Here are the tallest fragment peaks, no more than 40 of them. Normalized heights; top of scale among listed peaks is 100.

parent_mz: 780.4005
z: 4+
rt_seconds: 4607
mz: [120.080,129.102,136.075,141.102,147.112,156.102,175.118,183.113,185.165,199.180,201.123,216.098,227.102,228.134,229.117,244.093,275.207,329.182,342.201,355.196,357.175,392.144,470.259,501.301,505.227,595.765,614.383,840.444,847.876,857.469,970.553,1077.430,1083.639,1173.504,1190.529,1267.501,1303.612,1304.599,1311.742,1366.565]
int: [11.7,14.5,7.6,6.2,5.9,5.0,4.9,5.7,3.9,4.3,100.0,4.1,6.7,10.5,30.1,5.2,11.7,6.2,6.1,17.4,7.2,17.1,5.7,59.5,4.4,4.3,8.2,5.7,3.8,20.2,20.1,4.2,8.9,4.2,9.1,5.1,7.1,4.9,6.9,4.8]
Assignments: 120.080 -> Imm-F, 129.102 -> y1-H2O+, 147.112 -> y1+, 201.123 -> a2+, 216.098 -> int NT, 227.102 -> int PE, 228.134 -> int LN, 229.117 -> b2+, 244.093 -> int NE, 275.207 -> y2+, 329.182 -> int LNT, 342.201 -> b3+, 355.196 -> int PEK, 357.175 -> int LNE, 392.144 -> int FED, 470.259 -> int LLNE, 501.301 -> y4+, 505.227 -> int LFED, 614.383 -> y5+, 840.444 -> y7-NH3+, 857.469 -> y7+, 970.553 -> y8+, 1083.639 -> y9+, 1311.742 -> y11+
Top candidate: DILNTVADRC[Carbamidomethyl]EMLFEDLLLNEIPEKK
Match confidence: 0.90
Alternative assignments: none close
Molecular formula: C136H224N34O45S2; Precursor mass error: +0.1 ppm; Explained intensity: 82%; Backbone bonds with an ion: 10 of 25; Species: Homo sapiens; Order taken from the database: D1-I2, N4-E15, D16-L17, N20-E21, P23-E24

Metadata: The biological material was derived from Homo sapiens. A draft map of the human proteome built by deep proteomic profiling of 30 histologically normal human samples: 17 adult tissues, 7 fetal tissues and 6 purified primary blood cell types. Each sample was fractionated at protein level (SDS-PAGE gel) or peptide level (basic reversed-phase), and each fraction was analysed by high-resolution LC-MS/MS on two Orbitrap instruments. The sample: clinical group: histologically normal; time: fetal; material: testis; extract: basic reversed-phase peptide fractionation; method: basic reversed-phase fractionation, LTQ Orbitrap Elite; fraction: 12. Proteins were cut into peptides with trypsin. The fragmentation method was HCD.